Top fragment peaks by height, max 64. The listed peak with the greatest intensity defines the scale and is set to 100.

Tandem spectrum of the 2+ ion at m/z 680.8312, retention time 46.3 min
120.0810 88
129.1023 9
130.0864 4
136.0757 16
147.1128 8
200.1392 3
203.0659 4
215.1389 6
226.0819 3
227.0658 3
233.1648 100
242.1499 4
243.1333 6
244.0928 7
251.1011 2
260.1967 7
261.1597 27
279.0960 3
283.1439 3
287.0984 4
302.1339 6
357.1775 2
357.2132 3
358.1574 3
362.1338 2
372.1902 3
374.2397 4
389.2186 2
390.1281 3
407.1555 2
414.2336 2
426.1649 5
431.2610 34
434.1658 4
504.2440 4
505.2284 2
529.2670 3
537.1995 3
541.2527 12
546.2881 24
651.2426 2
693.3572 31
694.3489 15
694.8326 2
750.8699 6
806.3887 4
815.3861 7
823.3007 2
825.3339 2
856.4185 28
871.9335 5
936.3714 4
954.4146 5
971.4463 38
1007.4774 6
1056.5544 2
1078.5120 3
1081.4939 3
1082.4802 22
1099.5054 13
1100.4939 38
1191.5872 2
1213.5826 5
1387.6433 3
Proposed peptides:
  FLQDYFDGNLK at M+1: 0.90
Share of listed intensity explained: 77%; From protein: Protein disulfide-isomerase A3 (PDIA3, P30101); Location: 352-362; Species: Homo sapiens; Precursor neutral mass: 1359.648 Da (M+1 peak); Order taken from the database: F1-L2
Peak labels: 120.0810 = imm(F), 129.1023 = y(1)-H2O, 130.0864 = y(1)-NH3, 136.0757 = imm(Y), 147.1128 = y(1), 233.1648 = a(2), 242.1499 = internal LQ, 244.0928 = internal QD, 251.1011 = internal DY-CO, 260.1967 = y(2), 261.1597 = b(2), 279.0960 = internal DY, 287.0984 = internal DGN, 357.1775 = internal LQD, 357.2132 = y(3)-NH3, 372.1902 = b(3)-NH3, 374.2397 = y(3), 389.2186 = b(3), 407.1555 = internal QDY, 414.2336 = y(4)-NH3, 426.1649 = internal DYF, 431.2610 = y(4), 434.1658 = internal FDGN, 504.2440 = b(4), 529.2670 = y(5)-NH3, 541.2527 = y(9)-H2O 2+, 546.2881 = y(5), 693.3572 = y(6), 856.4185 = y(7), 954.4146 = y(8)-NH3, 971.4463 = y(8), 1081.4939 = y(9)-H2O, 1082.4802 = y(9)-NH3, 1099.5054 = y(9)

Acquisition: The sample derives from Homo sapiens. The digest was prepared with trypsin. Precursors were fragmented using HCD.